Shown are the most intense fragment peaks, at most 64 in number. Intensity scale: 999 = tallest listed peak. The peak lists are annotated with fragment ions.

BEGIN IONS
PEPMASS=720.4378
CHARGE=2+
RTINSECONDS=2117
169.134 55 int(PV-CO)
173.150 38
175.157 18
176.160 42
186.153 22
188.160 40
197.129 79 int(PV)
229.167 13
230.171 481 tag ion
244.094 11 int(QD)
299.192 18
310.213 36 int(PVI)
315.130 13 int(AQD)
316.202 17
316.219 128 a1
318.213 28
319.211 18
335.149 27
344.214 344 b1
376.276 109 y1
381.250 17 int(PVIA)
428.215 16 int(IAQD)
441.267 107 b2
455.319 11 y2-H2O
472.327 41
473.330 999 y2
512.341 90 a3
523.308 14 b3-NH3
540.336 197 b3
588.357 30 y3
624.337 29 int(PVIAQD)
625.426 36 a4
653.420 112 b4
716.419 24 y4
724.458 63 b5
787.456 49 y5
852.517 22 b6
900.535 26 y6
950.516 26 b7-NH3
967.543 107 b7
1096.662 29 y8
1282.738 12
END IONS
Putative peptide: [+229.1629]-NPVIAQDPK[+229.1629]
Confidence in the match: 99%
Close rivals: none close
Chemical formula: C59[13C]8H112N14[15N]2O18
Precursor mass error: +4.2 ppm
Intensity explained: 91%
Bond coverage: 8 of 8
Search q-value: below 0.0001
From protein: Titin (Ttn, A2ASS6)
Observed mass: 1438.861 Da

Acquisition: Sampled organism(s): Mus musculus. Sample conditions: material: skeletal muscle. Digested with trypsin. These spectra were measured on Q Exactive HF.